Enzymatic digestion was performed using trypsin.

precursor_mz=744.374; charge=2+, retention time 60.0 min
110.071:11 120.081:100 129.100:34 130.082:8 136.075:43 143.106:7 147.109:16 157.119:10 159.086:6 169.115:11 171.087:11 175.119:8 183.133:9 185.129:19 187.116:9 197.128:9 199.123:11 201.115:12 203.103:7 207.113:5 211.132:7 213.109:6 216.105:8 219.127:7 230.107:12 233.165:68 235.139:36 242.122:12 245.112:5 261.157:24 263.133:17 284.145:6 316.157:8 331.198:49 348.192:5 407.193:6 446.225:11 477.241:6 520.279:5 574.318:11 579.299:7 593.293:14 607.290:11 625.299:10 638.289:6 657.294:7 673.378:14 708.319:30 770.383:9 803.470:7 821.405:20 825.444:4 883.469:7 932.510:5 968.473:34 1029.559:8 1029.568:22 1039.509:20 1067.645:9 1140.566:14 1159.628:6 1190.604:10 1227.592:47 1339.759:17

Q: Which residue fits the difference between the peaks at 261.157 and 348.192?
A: With a residue mass of 87.032, serine (S) matches the gap of 87.035.

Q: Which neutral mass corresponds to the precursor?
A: Multiplying (m/z − 1.00728) by 2 gives a neutral mass of 1486.733 Da.

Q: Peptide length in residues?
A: 13 residues long.

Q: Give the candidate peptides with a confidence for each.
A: FLSTAFIDFDPSK
Est. probability: 0.99
Runners-up: nothing close

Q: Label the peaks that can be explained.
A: 120.08 F immonium, 233.17 a2, 261.16 b2, 331.20 y3, 348.19 b3, 407.19 int STAF, 446.23 y4, 520.28 b5, 593.29 y5, 708.32 y6, 821.41 y7, 968.47 y8, 1039.51 y9, 1140.57 y10, 1227.59 y11

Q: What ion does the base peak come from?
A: m/z 120.081 corresponds to F immonium, i.e. the immonium ion of phenylalanine.